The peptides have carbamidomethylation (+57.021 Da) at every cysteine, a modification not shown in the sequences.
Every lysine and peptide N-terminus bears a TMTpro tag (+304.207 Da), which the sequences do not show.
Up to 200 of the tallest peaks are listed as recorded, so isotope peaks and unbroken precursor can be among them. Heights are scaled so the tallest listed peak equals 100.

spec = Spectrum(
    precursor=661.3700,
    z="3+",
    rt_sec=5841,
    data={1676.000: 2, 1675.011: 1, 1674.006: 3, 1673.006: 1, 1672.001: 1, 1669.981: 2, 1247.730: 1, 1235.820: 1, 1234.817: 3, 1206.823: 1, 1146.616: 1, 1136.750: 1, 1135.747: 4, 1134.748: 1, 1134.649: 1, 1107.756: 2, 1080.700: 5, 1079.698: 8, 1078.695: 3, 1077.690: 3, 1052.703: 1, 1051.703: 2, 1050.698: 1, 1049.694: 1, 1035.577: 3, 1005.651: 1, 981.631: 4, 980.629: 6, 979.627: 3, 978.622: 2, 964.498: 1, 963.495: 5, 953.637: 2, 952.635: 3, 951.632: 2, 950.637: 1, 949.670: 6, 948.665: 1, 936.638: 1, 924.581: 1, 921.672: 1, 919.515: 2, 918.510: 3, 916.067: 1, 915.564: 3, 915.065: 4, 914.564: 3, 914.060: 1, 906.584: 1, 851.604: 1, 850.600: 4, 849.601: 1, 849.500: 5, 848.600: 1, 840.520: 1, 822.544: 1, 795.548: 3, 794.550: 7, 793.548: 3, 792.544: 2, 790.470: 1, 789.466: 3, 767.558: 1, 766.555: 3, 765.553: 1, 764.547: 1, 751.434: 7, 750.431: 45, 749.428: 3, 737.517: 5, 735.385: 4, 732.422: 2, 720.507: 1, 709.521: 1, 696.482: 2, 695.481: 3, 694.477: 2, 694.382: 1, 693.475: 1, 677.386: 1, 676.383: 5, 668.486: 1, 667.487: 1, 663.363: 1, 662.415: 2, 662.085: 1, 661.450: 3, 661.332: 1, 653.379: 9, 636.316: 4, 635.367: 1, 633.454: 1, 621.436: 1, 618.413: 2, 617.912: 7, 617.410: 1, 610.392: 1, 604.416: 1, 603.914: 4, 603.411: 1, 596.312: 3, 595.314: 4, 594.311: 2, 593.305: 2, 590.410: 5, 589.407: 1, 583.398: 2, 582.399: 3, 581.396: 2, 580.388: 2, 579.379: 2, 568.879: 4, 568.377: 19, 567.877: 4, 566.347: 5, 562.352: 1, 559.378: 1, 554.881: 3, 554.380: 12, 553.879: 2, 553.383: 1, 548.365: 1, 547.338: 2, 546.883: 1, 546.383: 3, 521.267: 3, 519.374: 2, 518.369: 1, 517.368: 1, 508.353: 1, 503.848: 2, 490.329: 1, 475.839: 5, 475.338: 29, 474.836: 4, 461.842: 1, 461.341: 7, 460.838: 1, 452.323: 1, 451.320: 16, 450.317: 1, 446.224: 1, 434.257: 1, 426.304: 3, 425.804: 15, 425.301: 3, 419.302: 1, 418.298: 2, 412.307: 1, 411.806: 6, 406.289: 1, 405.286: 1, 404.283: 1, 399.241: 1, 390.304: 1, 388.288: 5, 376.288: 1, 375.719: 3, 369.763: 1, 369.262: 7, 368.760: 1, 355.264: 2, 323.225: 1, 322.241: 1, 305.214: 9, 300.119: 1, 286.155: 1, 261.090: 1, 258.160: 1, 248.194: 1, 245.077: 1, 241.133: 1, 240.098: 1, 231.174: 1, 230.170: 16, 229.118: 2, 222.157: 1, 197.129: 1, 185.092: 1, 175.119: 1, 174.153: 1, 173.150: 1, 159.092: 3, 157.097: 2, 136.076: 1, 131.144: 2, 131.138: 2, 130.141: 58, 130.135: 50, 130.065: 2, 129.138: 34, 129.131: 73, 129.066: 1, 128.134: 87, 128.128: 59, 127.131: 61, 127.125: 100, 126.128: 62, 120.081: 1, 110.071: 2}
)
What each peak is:
127.125: reporter ion
128.134: reporter ion
129.131: reporter ion
126.128: reporter ion
127.131: reporter ion
128.128: reporter ion
130.141: reporter ion
130.135: reporter ion
129.138: reporter ion
451.320: y1
305.214: intact tag
676.383: b3
918.510: b5
789.466: b4
579.379: y2
418.298: b1
131.138: reporter ion
547.338: b2
919.515: b5 13C
131.144: reporter ion
452.323: y1 13C
677.386: b3 13C
790.470: b4 13C
562.352: y2-17
419.302: b1 13C
390.304: a1
1146.616: b7
Assignment: LEELELDEQQK
Certainty: 90%
Runners-up: nothing close
Formula: C74[13C]14H146N16[15N]4O30; Share of listed intensity explained: 57%; Cleavages seen: 8 of 10; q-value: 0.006; Protein: Dual specificity mitogen-activated protein kinase kinase 2 (MAP2K2, P36507); Taxon: Homo sapiens; Neutral mass: 1981.088 Da; Order taken from the database: L6-D7, E8-Q9
Probable second peptide in the scan: KLVWVPSDK/3 at m/z 662.08, with y2 566.347, y3 653.379, y4 750.431, y5 849.500, b2 850.600, b3 949.670, y6 1035.577, y7 1134.649, b4 1135.747, b5 1234.817, y8 1247.730

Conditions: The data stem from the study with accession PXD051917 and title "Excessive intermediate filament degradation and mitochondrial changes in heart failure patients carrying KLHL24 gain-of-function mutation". This one is from Homo sapiens. Digestion protease: trypsin. Instrument = Orbitrap Exploris 480; fragmentation = HCD.